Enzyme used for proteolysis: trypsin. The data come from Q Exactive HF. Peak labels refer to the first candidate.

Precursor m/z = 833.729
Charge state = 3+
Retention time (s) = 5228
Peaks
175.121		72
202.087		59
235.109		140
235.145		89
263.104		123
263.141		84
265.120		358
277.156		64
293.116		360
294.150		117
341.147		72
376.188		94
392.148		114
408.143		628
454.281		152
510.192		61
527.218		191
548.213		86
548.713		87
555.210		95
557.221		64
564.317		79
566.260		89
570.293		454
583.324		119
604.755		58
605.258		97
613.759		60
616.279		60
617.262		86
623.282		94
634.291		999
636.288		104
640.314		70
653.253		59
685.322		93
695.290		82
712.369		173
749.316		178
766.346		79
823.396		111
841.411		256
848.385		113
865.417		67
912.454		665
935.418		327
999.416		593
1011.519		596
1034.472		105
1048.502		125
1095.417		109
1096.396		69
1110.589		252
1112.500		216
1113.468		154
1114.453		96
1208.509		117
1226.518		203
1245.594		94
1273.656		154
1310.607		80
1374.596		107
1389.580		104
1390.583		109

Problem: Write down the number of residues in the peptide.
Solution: Residues: 22.

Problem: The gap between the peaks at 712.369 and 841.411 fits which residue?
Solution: The residue mass of glutamate (E) is 129.043, which matches the gap of 129.042.

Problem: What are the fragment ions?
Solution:
  454.281 y4
  583.324 y5 +E
  712.369 y6 +E
  841.411 y7 +E
  912.454 y8 +A
  1011.519 y9 +V
  1110.589 y10 +V
  1273.656 y11 +Y
  566.260 b5
  623.282 b6 +G
  557.221 b10++
  1226.518 b11 +L
  613.759 b11++
  1389.580 b12 +Y
  695.290 b12++
  823.396 y7-H2O
  1095.417 b10-H2O
  1096.396 b10-NH3
  548.213 b10-H2O++
  548.713 b10-NH3++
  1208.509 b11-H2O
  604.755 b11-H2O++
  605.258 b11-NH3++
  1390.583 b12 13C

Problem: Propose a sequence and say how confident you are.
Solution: {"EEGLHGNC(cam)DTLYVVAEEEGHLK": "99%"}
Probable second peptide in the scan: YEDFLSYDPNEM(ox)K, charge 2, m/z 833.86; its peaks: b2 293.116, y2 294.150, b3 408.143, b4 555.210, y5 634.291, y6 749.316, y8 999.416, y9 1112.500, y11 1374.596